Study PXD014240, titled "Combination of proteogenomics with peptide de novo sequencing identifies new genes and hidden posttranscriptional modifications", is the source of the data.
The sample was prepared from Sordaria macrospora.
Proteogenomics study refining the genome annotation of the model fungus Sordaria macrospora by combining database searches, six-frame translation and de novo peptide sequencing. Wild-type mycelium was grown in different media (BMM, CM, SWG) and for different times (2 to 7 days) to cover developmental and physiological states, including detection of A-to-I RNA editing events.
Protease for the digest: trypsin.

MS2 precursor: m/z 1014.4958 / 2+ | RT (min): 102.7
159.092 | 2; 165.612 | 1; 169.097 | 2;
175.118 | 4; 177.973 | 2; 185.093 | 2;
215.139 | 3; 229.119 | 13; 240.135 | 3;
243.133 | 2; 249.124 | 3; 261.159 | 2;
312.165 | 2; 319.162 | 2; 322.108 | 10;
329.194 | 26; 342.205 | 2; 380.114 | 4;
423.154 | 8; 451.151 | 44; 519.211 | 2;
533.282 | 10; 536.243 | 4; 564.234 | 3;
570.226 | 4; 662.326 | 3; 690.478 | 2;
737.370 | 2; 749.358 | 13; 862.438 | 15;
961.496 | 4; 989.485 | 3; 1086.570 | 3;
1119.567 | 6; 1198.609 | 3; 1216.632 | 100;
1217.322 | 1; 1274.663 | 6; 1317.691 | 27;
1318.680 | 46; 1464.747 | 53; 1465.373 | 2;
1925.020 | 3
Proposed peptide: AC[Trioxidation]VEIFTPSAVLSEGFPGR
Reliability: fairly high, 85%
Error: +5.0 ppm; Matched intensity: 79%; Bonds covered: 12 of 18; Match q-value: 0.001
What each peak is: {"175.12": "y_1", "329.19": "y_3", "533.28": "y_5", "662.33": "y_6", "749.36": "y_7", "862.44": "y_8", "1119.57": "y_11", "1216.63": "y_12", "1317.69": "y_13", "1464.75": "y_14", "322.11": "b_3", "451.15": "b_4", "564.23": "b_5", "312.17": "y_3-17", "1198.61": "y_12-18", "423.15": "a_4", "185.09": "internal-PS", "215.14": "internal-EI-28", "229.12": "internal-VE", "243.13": "internal-EI", "249.12": "internal-FT", "261.16": "internal-IF", "342.21": "internal-VEI", "380.11": "internal-C[Trioxidation]VE"}